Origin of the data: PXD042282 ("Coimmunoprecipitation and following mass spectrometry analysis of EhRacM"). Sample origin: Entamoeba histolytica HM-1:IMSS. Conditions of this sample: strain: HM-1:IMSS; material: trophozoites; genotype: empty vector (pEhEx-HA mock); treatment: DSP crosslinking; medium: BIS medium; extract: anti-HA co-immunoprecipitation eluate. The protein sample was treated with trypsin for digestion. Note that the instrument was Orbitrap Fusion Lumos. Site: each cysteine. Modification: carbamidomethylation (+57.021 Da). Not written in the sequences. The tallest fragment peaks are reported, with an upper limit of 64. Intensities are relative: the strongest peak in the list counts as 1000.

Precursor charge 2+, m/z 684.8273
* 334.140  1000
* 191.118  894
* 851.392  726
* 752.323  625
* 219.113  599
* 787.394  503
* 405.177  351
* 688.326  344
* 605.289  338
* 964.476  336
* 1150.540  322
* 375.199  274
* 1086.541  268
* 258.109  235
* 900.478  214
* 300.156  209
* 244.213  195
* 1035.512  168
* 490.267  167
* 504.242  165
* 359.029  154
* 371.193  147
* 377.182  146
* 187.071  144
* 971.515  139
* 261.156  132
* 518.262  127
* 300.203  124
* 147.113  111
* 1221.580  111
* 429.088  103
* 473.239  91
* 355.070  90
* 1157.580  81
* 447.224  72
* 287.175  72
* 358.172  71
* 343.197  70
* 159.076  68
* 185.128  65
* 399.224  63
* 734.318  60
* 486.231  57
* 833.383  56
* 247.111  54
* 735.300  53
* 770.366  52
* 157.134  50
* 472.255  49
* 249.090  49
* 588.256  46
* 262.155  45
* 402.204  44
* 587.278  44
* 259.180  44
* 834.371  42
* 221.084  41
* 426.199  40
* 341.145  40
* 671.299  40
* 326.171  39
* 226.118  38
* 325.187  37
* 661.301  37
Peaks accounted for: b3 334.140 | a2 191.118 | y7 851.392 | y6 752.323 | b2 219.113 | y7-CH4SO 787.394 | b4 405.177 | y6-CH4SO 688.326 | y5 605.289 | y8 964.476 | y10 1150.540 | y3 375.199 | y10-CH4SO 1086.541 | internal ADA 258.109 | y8-CH4SO 900.478 | internal DAL 300.156 | y9 1035.512 | a5 490.267 | y4 504.242 | internal ADAL 371.193 | a4 377.182 | internal AD 187.071 | y9-CH4SO 971.515 | y2 261.156 | b5 518.262 | y1 147.113 | y11 1221.580 | y11-CH4SO 1157.580 | y3-NH3 358.172 | internal AD-CO 159.076 | internal AL 185.128 | internal DALV 399.224 | y6-H2O 734.318 | y4-H2O 486.231 | y7-H2O 833.383 | internal VM[Oxidation] 247.111 | y6-NH3 735.300 | internal AL-CO 157.134 | internal M[Oxidation]T 249.090 | y5-H2O 587.278 | y7-NH3 834.371 | y7²⁺ 426.199
Match: FADALVM[Oxidation]TENNK, 99%
PTMs: oxidation on M7
Error: +0.7 ppm
Explained intensity: 86%
Bonds covered: 11 of 11
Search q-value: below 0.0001
From protein: WD domain containing protein (EHI_103410, A0A8U0WQ03)
Residues: 520-531
Observed mass: 1367.640 Da